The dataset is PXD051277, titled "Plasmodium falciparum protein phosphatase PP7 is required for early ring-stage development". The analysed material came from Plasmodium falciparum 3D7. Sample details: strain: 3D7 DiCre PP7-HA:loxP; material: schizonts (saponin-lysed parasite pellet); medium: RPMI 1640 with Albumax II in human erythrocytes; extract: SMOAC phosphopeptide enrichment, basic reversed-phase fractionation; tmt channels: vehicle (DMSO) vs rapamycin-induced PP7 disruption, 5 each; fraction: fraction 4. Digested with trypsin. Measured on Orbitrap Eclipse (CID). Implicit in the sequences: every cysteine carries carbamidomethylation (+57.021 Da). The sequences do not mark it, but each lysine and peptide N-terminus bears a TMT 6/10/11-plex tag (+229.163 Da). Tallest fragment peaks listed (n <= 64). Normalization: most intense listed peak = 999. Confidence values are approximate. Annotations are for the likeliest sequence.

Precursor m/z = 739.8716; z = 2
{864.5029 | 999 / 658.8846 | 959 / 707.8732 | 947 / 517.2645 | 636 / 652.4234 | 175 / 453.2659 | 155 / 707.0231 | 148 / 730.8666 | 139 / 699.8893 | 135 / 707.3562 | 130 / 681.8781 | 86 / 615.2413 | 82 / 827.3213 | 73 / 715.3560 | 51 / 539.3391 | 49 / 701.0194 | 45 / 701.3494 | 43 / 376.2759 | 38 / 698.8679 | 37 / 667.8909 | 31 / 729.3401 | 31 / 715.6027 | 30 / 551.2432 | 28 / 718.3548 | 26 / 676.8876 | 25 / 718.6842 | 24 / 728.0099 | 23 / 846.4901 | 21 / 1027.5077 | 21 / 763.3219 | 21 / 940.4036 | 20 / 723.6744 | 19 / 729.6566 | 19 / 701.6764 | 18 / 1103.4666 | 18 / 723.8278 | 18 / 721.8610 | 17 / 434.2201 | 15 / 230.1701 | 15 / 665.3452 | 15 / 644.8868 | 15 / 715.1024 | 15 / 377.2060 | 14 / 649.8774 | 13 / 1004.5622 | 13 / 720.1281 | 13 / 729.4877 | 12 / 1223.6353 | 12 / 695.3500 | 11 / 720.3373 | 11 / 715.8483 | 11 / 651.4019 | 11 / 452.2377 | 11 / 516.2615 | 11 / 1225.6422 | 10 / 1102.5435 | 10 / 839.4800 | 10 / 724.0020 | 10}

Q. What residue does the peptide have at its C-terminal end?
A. Lysine (K).

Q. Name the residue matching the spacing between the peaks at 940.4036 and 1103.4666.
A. Taking the difference yields 163.0630, in agreement with tyrosine (Y), residue mass 163.0633.

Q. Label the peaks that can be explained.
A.
* 230.1701 = cleaved tag
* 376.2759 = y1
* 377.2060 = b1
* 517.2645 = b3-H3PO4
* 539.3391 = y2
* 551.2432 = b3-CH4SO
* 615.2413 = b3
* 652.4234 = y3
* 707.8732 = precursor-CH4SO++
* 729.3401 = b5-H3PO4
* 730.8666 = precursor-H2O++
* 763.3219 = b5-CH4SO
* 827.3213 = b5
* 846.4901 = y5-H2O
* 864.5029 = y5
* 940.4036 = b6
* 1004.5622 = y7-H3PO4
* 1027.5077 = y6-H2O
* 1102.5435 = y7
* 1103.4666 = b7

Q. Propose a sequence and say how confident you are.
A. M[Oxidation]GT[Phospho]PDIYK - confident